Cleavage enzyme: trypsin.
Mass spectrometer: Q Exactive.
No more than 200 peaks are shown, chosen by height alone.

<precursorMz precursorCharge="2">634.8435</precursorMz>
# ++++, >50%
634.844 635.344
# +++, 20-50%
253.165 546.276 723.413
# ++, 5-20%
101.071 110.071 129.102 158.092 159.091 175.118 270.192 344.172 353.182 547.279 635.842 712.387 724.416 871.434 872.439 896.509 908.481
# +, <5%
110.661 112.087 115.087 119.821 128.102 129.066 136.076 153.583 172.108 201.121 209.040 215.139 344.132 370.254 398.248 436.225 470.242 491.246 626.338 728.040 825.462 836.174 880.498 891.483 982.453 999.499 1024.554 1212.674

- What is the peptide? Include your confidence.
  LRQPLDGQWR
Match confidence: very high
Alternative assignments: none found

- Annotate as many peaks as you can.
    175.118 y1
  546.276 y4
  871.434 y7
  436.225 y7^2+
  999.499 y8
  270.192 b2
  398.248 b3
  723.413 b6
  908.481 b8
  158.092 y1-NH3
  344.172 y2-NH3
  982.453 y8-NH3
  491.246 y8-H2O^2+
  253.165 b2-NH3
  891.483 b8-NH3
  370.254 a3
  880.498 a8
  626.338 precursor-NH3^2+
  634.844 precursor^2+
  101.071 immonium Q
  112.087 immonium R-NH3
  159.091 immonium W
  547.279 y4 M+1
  635.344 precursor^2+ M+1
  635.842 precursor^2+ M+2
  724.416 b6 M+1
  872.439 y7 M+1

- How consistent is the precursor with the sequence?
  Calculated m/z: 634.8466; error: -4.8 ppm.